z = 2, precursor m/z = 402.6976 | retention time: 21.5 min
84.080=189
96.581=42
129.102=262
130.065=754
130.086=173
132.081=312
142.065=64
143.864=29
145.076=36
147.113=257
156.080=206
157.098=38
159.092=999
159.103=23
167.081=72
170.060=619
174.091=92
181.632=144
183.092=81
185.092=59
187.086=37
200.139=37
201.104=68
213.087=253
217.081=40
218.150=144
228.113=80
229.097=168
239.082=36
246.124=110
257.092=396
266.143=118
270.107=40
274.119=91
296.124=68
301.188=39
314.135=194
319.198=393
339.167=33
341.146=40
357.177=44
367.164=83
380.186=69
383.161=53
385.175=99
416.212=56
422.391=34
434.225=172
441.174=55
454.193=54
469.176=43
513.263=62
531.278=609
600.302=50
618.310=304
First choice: WSPDTAK 99%
Modified residues: none; Chemical formula: C36H53N9O12; Calculated mass: 803.3814 Da; Explained intensity: 57%; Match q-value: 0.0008; Measured neutral mass: 803.381 Da; Peptide ends: one end was not made by the enzyme
Fragment matches:
159.092 imm. W
531.278 y5
319.198 y3
618.310 y6
129.102 y1-H2O
147.113 y1
213.087 internal-PD
314.135 internal-PDT
84.080 imm. K-NH3
130.086 y1-NH3
434.225 y4
218.150 y2
266.143 y5^2+
246.124 a2
385.175 internal-PDTA
274.119 b2
167.081 internal-SP-H2O
296.124 internal-PDT-H2O
513.263 y5-H2O
185.092 internal-SP
416.212 y4-H2O
600.302 y6-H2O
217.081 internal-DT
301.188 y3-H2O
157.098 internal-SP-CO
200.139 y2-H2O

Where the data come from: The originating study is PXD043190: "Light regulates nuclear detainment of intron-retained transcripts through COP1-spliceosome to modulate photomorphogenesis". The sample under study is from Arabidopsis thaliana. Proteins were proteolysed with trypsin. Instrument = Orbitrap Fusion; fragmentation = HCD.